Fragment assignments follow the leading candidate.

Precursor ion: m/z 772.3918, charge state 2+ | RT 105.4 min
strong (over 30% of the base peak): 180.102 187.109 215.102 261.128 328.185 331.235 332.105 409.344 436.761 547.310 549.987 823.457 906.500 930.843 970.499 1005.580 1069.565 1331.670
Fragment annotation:
- y3, 331.235
- y5, 547.310
- y7, 823.457
- y8, 970.499
- y9, 1069.565
- b2, 215.102
- b3, 328.185
- y8-CH4SO, 906.500
- a2, 187.109
- LM(+15.99) internal, 261.128
Top hit: DVLM(+15.99)VM(+15.99)YLSELAK 99%
Mods: oxidation on M4 and oxidation on M6; Chemical formula: C68H114N14O22S2; Theoretical neutral mass: 1542.7674 Da; Precursor error: +1.1 ppm; Share of listed intensity explained: 67%; Bonds covered: 7 of 12; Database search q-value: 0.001; Residues the ladder does not order: D1-V2, Y7-L8, S9-E10, L11-K13

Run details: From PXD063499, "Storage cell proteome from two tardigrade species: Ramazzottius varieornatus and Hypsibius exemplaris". Organisms in this study: Ramazzottius varieornatus and Hypsibius exemplaris. Sample details: material: storage cells; treatment: starved 48 h. Digestion was done with trypsin. Which instrument and fragmentation? Orbitrap Exploris 480 and HCD.